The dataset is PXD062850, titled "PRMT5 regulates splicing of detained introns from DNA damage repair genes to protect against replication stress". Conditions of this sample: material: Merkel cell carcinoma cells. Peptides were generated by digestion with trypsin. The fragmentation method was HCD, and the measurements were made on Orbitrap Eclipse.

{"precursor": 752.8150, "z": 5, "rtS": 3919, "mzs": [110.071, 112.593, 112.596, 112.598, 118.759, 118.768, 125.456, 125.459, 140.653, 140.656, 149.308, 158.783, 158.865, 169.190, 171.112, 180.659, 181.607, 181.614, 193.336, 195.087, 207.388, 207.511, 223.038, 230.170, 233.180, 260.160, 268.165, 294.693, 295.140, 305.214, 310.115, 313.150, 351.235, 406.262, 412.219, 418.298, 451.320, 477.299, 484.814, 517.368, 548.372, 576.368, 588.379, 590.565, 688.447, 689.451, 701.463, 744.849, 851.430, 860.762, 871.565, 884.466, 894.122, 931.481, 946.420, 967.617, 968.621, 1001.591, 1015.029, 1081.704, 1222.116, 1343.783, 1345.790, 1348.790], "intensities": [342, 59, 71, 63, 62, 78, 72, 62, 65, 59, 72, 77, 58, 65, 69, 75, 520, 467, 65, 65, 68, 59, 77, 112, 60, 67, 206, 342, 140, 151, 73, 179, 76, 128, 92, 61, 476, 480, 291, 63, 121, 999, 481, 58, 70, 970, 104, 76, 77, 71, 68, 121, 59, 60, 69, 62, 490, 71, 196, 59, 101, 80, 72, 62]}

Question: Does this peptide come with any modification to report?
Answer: Affirmative: a TMTpro tag on the N-terminus and a TMTpro tag on K29.

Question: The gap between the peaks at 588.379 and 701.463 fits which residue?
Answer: Gap of 113.084 observed, consistent with residue mass 113.084 for leucine or isoleucine (L/I).

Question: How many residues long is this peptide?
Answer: Residues: 29.

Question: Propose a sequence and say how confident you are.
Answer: {"[+304.2071]-TAVIPTNVFGPHDNFNIEDGHVLPGLIHK[+304.2071]": "very high"}

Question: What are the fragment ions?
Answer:
H immonium 110.071
internal-AV 171.112
internal-GH 195.087
internal-LPG 268.165
y2(2+) 294.693
internal-PTN-H2O 295.140
intact tag 305.214
internal-DGH 310.115
internal-PTN 313.150
y3(2+) 351.235
b1 406.262
internal-PTNV 412.219
y1 451.320
b2 477.299
y6(2+) 484.814
a3 548.372
b3 576.368
y2 588.379
b4 689.451
y3 701.463
b21(3+) 860.762
y5 871.565
b14(2+) 884.466
b23(3+) 931.481
y6 968.621
b7 1001.591
b16(2+) 1015.029
y7 1081.704
b20(2+) 1222.116

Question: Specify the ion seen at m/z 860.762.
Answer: That peak, m/z 860.762, is b21(3+): the first 21 residues (TAVIPTNVFGPHDNFNIEDGH), charge 3+.

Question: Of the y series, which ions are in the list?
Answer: y1, y2, y3, y5, y6 and y7.